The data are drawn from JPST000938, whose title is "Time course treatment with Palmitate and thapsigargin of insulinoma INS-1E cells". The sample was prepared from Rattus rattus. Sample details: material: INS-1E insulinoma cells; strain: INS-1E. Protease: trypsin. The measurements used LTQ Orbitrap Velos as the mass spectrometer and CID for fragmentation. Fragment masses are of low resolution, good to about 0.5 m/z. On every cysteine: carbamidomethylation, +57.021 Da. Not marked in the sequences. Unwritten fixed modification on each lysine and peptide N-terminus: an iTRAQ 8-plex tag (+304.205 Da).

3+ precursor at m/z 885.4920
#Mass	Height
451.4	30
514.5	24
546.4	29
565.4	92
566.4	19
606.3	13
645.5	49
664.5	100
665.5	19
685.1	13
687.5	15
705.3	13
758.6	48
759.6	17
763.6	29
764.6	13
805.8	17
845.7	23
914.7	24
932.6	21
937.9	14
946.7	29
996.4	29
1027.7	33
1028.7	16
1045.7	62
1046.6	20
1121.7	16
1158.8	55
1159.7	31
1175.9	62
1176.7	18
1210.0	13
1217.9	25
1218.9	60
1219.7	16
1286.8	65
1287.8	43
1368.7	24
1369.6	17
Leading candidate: GAIVLSSLLQSCDQDVVNK (prob. 99%)
Precursor mass error: -1.1 ppm
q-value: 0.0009
Stretches of unproven order: G1-I3, L5-S6, D13-D15
Fragment assignments: 451.4 = y1, 565.4 = y2, 664.5 = y3, 763.6 = y4, 1121.7 = y7, 1368.7 = y9, 685.1 = y9²⁺, 805.8 = y11²⁺, 546.4 = b3, 645.5 = b4, 845.7 = b6, 932.6 = b7, 1158.8 = b9, 1286.8 = b10, 687.5 = b11²⁺, 946.7 = b15²⁺, 996.4 = b16²⁺, 914.7 = b7-H2O, 1027.7 = b8-H2O, 758.6 = b5 or b12-H2O²⁺, 1045.7 = b8 or b17²⁺, 566.4 = y2 isotope, 665.5 = y3 isotope, 764.6 = y4 isotope, 1028.7 = b8-H2O isotope, 1159.7 = b9 isotope, 1287.8 = b10 isotope, 1369.6 = y9 isotope